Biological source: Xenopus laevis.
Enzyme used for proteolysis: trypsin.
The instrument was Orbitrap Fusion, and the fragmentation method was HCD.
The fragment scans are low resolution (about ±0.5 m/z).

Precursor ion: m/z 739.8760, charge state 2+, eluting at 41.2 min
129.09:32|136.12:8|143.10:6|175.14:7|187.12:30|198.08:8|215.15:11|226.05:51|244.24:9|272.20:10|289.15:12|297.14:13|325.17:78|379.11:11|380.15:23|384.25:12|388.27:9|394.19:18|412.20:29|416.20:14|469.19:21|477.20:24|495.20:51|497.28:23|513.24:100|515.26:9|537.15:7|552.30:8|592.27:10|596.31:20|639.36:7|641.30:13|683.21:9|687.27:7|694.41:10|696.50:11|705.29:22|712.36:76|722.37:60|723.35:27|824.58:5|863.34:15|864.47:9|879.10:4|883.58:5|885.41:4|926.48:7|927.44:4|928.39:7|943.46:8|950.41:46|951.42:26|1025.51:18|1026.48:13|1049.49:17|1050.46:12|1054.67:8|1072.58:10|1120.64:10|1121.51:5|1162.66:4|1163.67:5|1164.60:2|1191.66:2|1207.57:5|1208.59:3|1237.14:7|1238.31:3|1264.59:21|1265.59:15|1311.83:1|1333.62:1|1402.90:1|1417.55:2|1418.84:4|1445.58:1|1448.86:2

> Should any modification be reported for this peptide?
Modifications to report: none.

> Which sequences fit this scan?
TLGSAVSSALTSDNR
Estimated probability: 0.99

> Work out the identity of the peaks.
y1 at 175.14, a2 at 187.12, b2-NH3 at 198.08, b2 at 215.15, a3 at 244.24, b3 at 272.20, y2 at 289.15, b5-H2O at 412.20, y5 at 592.27, y6-H2O at 687.27, y6 at 705.29, y8 at 863.34, y8 M+1 at 864.47, y9 at 950.41, y9 M+1 at 951.42, y10 at 1049.49, y10 M+1 at 1050.46, y11 at 1120.64, y11 M+1 at 1121.51, y12 at 1207.57, y12 M+1 at 1208.59, y13 at 1264.59, y13 M+1 at 1265.59

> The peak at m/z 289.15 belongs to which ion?
The peak at m/z 289.15 comes from y2, that is, the last 2 residues (NR), charge 1+.

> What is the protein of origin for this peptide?
Pericentriolar material 1 protein (pcm1, Q9PVV4), residues 481 to 495; the same sequence is also encoded elsewhere (other genes: 3).